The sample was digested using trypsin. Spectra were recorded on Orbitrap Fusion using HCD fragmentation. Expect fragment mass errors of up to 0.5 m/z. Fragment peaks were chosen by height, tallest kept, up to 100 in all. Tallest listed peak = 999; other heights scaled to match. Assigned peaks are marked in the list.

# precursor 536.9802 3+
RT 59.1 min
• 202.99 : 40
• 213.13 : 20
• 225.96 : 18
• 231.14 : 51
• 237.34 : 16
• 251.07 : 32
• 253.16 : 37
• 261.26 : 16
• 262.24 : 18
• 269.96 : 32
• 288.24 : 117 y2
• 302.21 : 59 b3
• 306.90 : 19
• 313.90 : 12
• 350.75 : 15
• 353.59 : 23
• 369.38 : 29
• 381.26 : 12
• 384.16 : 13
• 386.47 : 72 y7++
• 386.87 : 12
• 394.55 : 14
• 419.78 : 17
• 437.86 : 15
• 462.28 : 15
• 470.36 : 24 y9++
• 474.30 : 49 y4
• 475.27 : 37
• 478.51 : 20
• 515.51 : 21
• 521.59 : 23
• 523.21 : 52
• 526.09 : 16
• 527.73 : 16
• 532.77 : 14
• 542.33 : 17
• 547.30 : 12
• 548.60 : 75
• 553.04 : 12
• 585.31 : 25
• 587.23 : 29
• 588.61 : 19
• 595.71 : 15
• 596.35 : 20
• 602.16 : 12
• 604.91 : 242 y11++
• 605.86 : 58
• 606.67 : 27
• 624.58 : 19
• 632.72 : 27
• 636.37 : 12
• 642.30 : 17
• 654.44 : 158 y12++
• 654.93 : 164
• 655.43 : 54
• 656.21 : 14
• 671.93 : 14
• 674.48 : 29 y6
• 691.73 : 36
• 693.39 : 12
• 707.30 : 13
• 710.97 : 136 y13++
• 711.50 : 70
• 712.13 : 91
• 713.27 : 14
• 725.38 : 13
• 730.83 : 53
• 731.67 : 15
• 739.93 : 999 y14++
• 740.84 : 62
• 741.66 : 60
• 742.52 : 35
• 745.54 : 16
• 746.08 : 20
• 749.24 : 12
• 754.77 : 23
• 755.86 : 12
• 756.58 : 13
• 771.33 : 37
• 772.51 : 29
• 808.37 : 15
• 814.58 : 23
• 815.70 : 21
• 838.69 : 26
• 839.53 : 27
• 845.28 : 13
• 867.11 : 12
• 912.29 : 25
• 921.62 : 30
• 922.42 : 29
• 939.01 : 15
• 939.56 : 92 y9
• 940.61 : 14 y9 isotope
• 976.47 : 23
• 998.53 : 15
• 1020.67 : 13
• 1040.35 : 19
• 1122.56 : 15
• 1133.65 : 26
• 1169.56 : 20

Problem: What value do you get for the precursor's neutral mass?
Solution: The value is 1607.919 Da, the product of (m/z − 1.00728) and 3.

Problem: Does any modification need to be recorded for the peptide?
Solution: No modifications to list.

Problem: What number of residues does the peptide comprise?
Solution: 15 amino acid residues.

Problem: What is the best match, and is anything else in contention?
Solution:
1. MGLVLRPAPSIGELR - near certain, 99%

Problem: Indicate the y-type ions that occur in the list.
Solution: y2, y4, y6, y7, y9, y11, y12, y13 and y14.

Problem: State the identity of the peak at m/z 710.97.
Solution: mz=710.97; ion=y13++; description=the last 13 residues (LVLRPAPSIGELR), charge 2+